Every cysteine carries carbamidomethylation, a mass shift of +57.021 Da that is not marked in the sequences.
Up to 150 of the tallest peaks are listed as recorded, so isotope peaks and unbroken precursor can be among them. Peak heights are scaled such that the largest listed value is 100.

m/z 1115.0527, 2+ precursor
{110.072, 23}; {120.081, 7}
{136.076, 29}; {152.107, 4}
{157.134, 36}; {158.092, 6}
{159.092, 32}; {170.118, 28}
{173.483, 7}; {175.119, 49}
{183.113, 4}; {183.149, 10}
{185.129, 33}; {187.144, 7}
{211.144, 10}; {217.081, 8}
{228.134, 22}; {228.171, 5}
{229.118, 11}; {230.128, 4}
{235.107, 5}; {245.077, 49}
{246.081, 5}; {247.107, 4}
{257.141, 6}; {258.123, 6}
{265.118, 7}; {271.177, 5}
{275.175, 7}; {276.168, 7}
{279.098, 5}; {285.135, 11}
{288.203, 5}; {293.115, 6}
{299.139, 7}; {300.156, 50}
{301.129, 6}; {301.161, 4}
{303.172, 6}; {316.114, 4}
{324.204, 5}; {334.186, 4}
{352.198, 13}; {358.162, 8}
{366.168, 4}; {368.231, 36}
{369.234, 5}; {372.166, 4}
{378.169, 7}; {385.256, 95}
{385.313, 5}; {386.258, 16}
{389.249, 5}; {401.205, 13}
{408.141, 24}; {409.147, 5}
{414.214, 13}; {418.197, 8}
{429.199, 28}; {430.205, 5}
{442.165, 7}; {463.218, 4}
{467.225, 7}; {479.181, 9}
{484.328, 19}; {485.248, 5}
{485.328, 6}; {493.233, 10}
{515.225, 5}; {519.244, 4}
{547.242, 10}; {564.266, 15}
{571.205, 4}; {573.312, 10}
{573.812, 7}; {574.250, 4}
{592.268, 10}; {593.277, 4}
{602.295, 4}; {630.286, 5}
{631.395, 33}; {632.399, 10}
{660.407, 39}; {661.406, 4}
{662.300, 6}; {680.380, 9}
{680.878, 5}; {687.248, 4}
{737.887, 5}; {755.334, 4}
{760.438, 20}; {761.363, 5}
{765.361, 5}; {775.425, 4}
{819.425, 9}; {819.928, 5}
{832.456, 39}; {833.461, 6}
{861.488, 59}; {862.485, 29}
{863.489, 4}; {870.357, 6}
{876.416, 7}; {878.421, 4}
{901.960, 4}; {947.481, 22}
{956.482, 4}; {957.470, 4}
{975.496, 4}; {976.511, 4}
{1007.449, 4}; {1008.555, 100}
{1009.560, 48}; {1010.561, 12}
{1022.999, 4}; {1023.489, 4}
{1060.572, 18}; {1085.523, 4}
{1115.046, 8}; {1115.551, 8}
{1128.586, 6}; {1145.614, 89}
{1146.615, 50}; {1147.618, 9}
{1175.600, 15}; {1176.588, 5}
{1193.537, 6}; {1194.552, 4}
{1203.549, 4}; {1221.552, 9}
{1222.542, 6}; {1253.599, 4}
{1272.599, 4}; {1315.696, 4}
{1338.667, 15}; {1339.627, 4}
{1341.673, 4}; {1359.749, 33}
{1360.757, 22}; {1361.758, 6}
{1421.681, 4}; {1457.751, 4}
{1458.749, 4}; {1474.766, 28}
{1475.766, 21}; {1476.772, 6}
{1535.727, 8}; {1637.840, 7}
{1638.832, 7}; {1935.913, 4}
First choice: ALDEYYDK(hib)HFTEFVPLR (very likely, 90%)
Modified residues: hydroxyisobutyrylation on K8; Elemental formula: C105H149N23O31; Calculated mass: 2228.0790 Da; Matched intensity: 73%; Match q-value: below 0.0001; From protein: V-type proton ATPase catalytic subunit A (Atp6v1a, P50516); Organism: Mus musculus; Neutral mass: 2228.091 Da
Assigned peaks:
Imm-H 110.07
Imm-F 120.08
Imm-Y 136.08
a_2 157.13
y_1-NH3 158.09
y_1 175.12
int PL-CO 183.15
b_2 185.13
int PL 211.14
int DE-CO 217.08
int LD 229.12
int DE 245.08
int DE isotope 246.08
int HF-CO 257.14
int EY-CO 265.12
y_2-NH3 271.18
int YD 279.10
int HF 285.14
y_2 288.20
int EY 293.12
b_3 300.16
b_3 isotope 301.16
int K(hib)H-CO 324.20
int K(hib)H 352.20
int LDE 358.16
y_3-NH3 368.23
y_3-NH3 isotope 369.23
int FTE 378.17
y_3 385.26
y_3 isotope 386.26
a_4 401.21
int DEY 408.14
int DEY isotope 409.15
b_4 429.20
b_4 isotope 430.21
int YYD 442.17
int DK(hib)H 467.23
y_4 484.33
y_4 isotope 485.33
int YDK(hib) 493.23
int HFTE 515.23
a_5 564.27
int DEYY 571.21
y_9++ 573.31
y_9++ isotope 573.81
b_5-H2O 574.25
b_5 592.27
int YDK(hib)H 630.29
y_5 631.40
y_5 isotope 632.40
y_10++ 680.38
y_10++ isotope 680.88
y_11++ 737.89
b_6 755.33
y_6 760.44
y_12++ 819.43
y_12++ isotope 819.93
y_7 861.49
y_7 isotope 862.49
y_7 2nd isotope 863.49
b_7 870.36
y_14-H2O++ 956.48
y_8 1008.56
y_8 isotope 1009.56
y_8 2nd isotope 1010.56
y_15++ 1023.00
parent++ 1115.05
parent++ isotope 1115.55
y_9-NH3 1128.59
y_9 1145.61
y_9 isotope 1146.62
y_9 2nd isotope 1147.62
b_9-H2O 1203.55
b_9 1221.55
y_10 1359.75
y_10 isotope 1360.76
y_10 2nd isotope 1361.76
y_11-NH3 1457.75
y_11-NH3 isotope 1458.75
y_11 1474.77
y_11 isotope 1475.77
y_11 2nd isotope 1476.77
y_12 1637.84
y_12 isotope 1638.83

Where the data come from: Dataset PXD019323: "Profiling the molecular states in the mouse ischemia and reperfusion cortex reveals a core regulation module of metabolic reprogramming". Sample species: Mus musculus. Digest: trypsin. Which instrument and fragmentation? Q Exactive Plus and HCD.